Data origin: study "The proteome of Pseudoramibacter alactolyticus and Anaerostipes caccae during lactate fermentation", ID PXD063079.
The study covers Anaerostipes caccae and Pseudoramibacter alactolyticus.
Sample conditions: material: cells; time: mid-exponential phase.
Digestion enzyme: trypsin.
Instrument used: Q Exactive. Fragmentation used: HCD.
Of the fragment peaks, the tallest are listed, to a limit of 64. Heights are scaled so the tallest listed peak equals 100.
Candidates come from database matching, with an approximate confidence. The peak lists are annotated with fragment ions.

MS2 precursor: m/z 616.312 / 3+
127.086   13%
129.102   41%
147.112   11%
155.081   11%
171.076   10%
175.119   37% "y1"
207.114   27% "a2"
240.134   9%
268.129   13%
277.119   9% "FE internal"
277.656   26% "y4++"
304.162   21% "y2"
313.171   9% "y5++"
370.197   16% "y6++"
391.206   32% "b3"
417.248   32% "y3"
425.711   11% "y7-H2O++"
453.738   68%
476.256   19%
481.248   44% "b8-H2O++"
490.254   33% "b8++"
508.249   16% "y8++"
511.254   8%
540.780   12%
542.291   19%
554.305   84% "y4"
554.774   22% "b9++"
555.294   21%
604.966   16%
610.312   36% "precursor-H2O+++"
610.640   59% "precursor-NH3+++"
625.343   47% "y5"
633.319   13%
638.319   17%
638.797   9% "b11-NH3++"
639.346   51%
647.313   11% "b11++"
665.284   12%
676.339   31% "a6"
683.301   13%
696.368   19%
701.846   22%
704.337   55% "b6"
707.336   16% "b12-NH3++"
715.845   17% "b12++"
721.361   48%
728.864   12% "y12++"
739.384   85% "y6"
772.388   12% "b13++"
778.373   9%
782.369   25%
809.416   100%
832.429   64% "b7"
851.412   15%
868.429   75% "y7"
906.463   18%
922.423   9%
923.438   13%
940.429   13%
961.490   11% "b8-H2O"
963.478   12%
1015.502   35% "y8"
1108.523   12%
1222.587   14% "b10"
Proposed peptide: SFRPSEKFENAHIER
Certainty: 0.99
Mods: none
Calculated monoisotopic mass: 1845.9122 Da
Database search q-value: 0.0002
Species: Anaerostipes caccae
Neutral mass: 1845.914 Da
Order taken from the database: S1-R3, P4-E6